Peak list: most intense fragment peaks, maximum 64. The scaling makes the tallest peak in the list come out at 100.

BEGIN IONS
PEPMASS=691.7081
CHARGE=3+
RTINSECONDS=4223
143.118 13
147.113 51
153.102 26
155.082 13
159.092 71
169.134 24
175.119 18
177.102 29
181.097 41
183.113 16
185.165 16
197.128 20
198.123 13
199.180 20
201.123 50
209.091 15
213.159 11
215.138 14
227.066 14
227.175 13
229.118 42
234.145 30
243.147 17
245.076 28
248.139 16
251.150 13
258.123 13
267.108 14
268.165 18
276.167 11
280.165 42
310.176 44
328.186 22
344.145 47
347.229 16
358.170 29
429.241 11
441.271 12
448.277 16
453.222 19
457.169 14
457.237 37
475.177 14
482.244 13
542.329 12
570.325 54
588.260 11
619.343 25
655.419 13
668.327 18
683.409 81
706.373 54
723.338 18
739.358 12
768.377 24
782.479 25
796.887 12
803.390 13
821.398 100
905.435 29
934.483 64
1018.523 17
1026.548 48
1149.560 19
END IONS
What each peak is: 147.113 = y1+, 234.145 = y2+, 347.229 = y3+, 448.277 = y4+, 619.343 = y6+, 310.176 = y6++, 706.373 = y7+, 821.398 = y8+, 934.483 = y9+, 243.147 = b2+, 358.170 = b3+, 457.237 = b4+, 570.325 = b5+, 683.409 = b6+, 782.479 = b7+, 1026.548 = b9+, 803.390 = y8-H2O+, 542.329 = a5+, 183.113 = int LS-H2O, 185.165 = int VL-CO, 197.128 = int TL-H2O, 199.180 = int LI-CO, 201.123 = int LS, 213.159 = int VL, 215.138 = int TL, 227.066 = int ED-H2O, 227.175 = int LI, 229.118 = int VE, 245.076 = int ED, 328.186 = int DVL, 344.145 = int VED, 441.271 = int DVLI
Best hit: (cam)-GKDVLIVEDIIDSGNTLSK
Probability: 70%
Precursor neutral mass: 2072.102 Da

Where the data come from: The material is from Escherichia coli. Protein digestion was performed with trypsin. The fragmentation method was HCD, and the measurements were made on Q Exactive.